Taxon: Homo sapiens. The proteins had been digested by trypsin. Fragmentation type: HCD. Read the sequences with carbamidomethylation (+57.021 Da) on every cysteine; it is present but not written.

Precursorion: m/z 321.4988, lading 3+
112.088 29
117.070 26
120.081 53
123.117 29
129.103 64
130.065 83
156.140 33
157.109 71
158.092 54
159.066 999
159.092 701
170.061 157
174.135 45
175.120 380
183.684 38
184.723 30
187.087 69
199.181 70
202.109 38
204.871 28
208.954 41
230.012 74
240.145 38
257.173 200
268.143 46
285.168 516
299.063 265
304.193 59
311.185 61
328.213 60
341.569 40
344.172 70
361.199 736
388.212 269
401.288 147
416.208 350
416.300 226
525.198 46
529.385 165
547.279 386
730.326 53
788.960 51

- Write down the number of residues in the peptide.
  6 residues.

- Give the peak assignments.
  175.120 y1+, 361.199 y2+, 547.279 y3+, 285.168 b2+, 416.208 b3+, 157.109 y1-H2O+, 158.092 y1-NH3+, 344.172 y2-NH3+, 268.143 b2-NH3+, 257.173 a2+, 388.212 a3+, 112.088 immonium R-NH3, 159.092 immonium W

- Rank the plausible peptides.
  RQMWWR (strong)